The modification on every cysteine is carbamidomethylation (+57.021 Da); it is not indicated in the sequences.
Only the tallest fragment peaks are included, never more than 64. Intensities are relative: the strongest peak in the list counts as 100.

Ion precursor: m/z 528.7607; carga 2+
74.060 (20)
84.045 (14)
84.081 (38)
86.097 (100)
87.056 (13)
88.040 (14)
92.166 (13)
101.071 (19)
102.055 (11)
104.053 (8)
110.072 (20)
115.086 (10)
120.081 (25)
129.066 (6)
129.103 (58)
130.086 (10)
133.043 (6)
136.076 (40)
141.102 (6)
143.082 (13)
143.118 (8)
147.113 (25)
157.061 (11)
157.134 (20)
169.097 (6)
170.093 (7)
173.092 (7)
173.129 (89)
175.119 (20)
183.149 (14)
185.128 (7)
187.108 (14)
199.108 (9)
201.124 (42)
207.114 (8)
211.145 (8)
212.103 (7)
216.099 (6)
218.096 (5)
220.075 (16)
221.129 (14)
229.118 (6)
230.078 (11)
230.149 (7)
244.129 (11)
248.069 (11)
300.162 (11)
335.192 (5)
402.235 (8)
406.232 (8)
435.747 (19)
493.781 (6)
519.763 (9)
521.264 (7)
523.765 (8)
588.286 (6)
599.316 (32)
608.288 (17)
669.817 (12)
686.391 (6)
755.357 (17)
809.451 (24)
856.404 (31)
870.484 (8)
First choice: SLTFSDASTK
Conf.: 0.90
Calculated monoisotopic mass: 1055.5135 Da
Explained intensity: 48%
Bonds covered: 6 of 9
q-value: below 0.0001
Protein match: Metabotropic glutamate receptor 1 (Grm1, P97772)
Protein's organism: Mus musculus
Annotated peaks: 74.06 imm T; 84.08 imm K-NH3; 86.10 imm L/I; 88.04 imm D; 120.08 imm F; 129.10 y1-H2O; 130.09 y1-NH3; 147.11 y1; 173.13 a2; 201.12 b2; 230.15 y2-H2O; 335.19 y3; 406.23 y4; 519.76 prec-H2O++; 608.29 y6; 755.36 y7; 856.40 y8

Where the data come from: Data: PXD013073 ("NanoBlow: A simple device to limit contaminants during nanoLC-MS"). The sample originates from Mus musculus. The study tests a simple gas-curtain device (NanoBlow) that keeps contaminant ions out of the mass spectrometer inlet during nanoLC-MS. A mouse brain tryptic digest was injected repeatedly at two peptide loads to follow contaminant build-up and peptide identifications over many injections. Experimental condition: material: brain tryptic digest; dose: 100 ng peptide injected. Digestion: trypsin. Instrument used: Q Exactive. Fragmentation used: HCD.